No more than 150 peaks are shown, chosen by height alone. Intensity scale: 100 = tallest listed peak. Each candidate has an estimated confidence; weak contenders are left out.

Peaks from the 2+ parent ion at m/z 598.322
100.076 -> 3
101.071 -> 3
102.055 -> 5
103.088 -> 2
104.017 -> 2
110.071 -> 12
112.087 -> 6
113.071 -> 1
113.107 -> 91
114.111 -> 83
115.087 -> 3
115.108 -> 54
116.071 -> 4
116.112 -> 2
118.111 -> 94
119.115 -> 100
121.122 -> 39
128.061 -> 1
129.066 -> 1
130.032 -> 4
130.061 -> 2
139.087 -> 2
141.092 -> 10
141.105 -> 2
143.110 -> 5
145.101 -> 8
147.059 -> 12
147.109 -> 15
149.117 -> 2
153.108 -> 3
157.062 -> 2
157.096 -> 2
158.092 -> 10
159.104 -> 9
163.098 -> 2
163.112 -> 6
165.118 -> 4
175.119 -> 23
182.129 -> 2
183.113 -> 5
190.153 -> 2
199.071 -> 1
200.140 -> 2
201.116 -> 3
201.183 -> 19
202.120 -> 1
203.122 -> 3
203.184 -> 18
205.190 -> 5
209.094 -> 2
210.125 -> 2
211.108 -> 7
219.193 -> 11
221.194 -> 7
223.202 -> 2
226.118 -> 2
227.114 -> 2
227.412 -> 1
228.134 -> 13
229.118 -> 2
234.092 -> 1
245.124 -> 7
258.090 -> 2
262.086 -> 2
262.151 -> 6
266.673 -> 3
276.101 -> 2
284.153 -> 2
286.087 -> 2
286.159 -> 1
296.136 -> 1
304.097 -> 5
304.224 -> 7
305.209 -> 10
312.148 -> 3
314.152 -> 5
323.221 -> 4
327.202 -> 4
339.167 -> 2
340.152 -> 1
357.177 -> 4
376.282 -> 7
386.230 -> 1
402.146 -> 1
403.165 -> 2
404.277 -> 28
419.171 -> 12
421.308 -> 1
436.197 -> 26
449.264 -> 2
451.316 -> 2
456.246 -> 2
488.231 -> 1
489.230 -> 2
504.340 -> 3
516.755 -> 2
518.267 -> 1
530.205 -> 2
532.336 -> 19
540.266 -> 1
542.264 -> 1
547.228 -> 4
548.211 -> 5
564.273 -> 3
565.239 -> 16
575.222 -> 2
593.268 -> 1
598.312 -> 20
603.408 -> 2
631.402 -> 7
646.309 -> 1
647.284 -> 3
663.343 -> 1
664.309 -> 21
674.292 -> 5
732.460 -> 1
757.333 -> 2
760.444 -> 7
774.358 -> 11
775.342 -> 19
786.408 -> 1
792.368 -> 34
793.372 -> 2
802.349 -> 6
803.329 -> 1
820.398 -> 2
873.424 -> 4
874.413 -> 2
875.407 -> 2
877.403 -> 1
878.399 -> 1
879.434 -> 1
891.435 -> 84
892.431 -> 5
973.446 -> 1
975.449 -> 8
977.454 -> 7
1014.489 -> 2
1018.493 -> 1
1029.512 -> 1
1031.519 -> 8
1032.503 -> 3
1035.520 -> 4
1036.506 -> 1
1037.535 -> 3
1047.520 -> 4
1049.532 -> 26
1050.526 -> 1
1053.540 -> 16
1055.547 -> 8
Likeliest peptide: [+304.2054]-VQVEC[+71.0371]SR [high, 90%]
PTMs: an iTRAQ 8-plex tag on the N-terminus and propionamide on C5
Elemental formula: C42[13C]7H86N15[15N]O16S
Monoisotopic mass: 1194.6334 Da
Intensity explained: 58%
Bond coverage: 6 of 6
Protein: Collagen type XII alpha 1 chain (COL12A1, A0A452F8J7)
Position in protein: 424-430
Taxon: Capra hircus
Measured neutral mass: 1194.629 Da
Order taken from the database: none
Interpreted peaks: {"119.12": "reporter ion", "118.11": "reporter ion", "113.11": "reporter ion", "114.11": "reporter ion", "115.11": "reporter ion", "121.12": "reporter ion", "792.37": "y6", "404.28": "b1", "436.20": "y3", "175.12": "y1", "664.31": "y5", "532.34": "b2", "775.34": "y6-NH3", "565.24": "y4", "419.17": "y3-NH3", "774.36": "y6-H2O", "158.09": "y1-NH3", "631.40": "b3", "245.12": "y2-NH3", "760.44": "b4", "376.28": "a1", "262.15": "y2", "112.09": "immonium R-NH3", "102.06": "immonium E", "548.21": "y4-NH3", "547.23": "y4-H2O", "357.18": "QVE internal", "101.07": "immonium Q", "504.34": "a2", "647.28": "y5-NH3", "603.41": "a3", "403.17": "VEC[+71.0371] internal", "793.37": "y6 isotope", "339.17": "QVE-H2O internal", "116.11": "reporter ion", "732.46": "a4"}

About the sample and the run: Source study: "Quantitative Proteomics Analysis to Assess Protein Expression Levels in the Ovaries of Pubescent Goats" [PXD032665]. Species: Capra hircus. Sample details: strain: Anhui white goat; material: ovary; itraq mix: prepubertal and pubertal ovaries. Protein cleavage by trypsin. Acquisition was done on Q Exactive HF.